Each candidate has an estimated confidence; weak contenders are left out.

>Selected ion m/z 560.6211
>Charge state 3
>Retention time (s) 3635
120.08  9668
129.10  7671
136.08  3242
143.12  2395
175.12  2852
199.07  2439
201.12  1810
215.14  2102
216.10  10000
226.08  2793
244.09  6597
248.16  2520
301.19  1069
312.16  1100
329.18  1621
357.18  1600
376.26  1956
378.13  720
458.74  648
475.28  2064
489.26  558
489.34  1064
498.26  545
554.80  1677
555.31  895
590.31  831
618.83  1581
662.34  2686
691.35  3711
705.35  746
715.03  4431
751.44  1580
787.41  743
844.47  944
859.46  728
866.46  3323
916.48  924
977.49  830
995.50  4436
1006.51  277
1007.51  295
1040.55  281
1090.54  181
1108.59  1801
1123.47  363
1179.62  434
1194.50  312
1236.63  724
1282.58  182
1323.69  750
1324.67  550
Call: NEISGALEDDFLKTK [99%]
Chemical formula: C73H118N18O27; Monoisotopic mass: 1678.8414 Da; Mass error: +0.1 ppm; Explained intensity: 68%; Bond coverage: 11 of 14; Protein: NKAP domain containing 1 (Nkapd1, E9PUQ3); Organism: Mus musculus; Neutral mass: 1678.841 Da; Order not shown by the fragments: N1-E2, D10-F11, T14-K15
Fragment annotation: a2 = 216.10; immonium F = 120.08; y1-H2O = 129.10; b2 = 244.09; y8 = 995.50; y7 = 866.46; b2-H2O = 226.08; y12++ = 662.34; y2 = 248.16; y3 = 376.26; int IS = 201.12; y9 = 1108.59; y9++ = 554.80; a3 = 329.18; b3 = 357.18; y11++ = 618.83; y6 = 751.44; y4 = 489.34; y10++ = 590.31; y8-H2O = 977.49; y12 = 1323.69; y11 = 1236.63; int DDF = 378.13; y8-H2O++ = 489.26; y8++ = 498.26; y10 = 1179.62

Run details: Sampled organism(s): Mus musculus. Nuclear extracts from 50 million cells, sonication and Benzonase digestion, overnight GFP-trap magnetic agarose immunoprecipitation, five washes. Sample conditions: material: nuclear extract; extract: GFP-trap immunoprecipitate. The protein sample was treated with trypsin for digestion. These are HCD spectra acquired on Q Exactive HF-X.